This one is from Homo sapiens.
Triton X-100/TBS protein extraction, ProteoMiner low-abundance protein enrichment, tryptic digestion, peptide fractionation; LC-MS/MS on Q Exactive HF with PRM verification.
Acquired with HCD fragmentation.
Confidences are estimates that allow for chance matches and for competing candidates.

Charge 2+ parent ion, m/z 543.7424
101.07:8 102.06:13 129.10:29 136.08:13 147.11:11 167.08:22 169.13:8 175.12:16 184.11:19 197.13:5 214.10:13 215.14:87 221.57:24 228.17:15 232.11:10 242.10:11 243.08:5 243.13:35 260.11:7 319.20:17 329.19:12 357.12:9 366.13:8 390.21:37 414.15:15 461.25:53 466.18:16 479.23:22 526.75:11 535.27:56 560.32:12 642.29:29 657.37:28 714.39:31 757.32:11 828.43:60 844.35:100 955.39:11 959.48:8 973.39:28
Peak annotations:
y1 +K 147.11
y3 +TA 319.20
y4 +C[Carbamidomethyl] 479.23
y5 +Y 642.29
y6 +D 757.32
y7 +S 844.35
y8 +E 973.39
b2 +LE 243.13
y1-H2O 129.10
y8-H2O 955.39
a2 215.14
int SDY 366.13
E immonium 102.06
Y immonium 136.08
Proposed sequence: LESDYC[Carbamidomethyl]TAK [0.99]
Monoisotopic mass: 1085.4699 Da | Matched intensity: 45% | Cleavages seen: 7 of 8